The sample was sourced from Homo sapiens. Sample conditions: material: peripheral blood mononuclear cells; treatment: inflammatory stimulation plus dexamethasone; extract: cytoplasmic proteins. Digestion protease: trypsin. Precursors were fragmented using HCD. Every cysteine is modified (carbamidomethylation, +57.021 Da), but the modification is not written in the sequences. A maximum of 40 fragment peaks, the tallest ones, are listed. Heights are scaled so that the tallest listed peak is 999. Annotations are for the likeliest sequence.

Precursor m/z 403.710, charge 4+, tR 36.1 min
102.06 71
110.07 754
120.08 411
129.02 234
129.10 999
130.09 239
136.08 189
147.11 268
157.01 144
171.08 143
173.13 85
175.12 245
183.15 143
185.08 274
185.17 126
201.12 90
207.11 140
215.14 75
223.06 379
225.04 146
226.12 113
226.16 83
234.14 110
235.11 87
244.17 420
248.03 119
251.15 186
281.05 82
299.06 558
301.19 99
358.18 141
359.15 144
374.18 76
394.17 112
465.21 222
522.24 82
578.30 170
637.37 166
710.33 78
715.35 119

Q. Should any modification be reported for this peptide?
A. None to report.

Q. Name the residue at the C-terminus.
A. Lysine [K].

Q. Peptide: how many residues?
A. Number of residues: 14.

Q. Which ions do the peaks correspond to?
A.
immonium H 110.07
y1-H2O 129.10
y1-NH3 130.09
y1 147.11
b3-H2O^2 171.08
b2-H2O 226.12
y2 234.14
y6^2 358.18
b3 359.15
y3 394.17
y4 465.21
y5 578.30
y6 715.35

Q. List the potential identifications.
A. DKDLNTPLHLACSK (very high, 99%)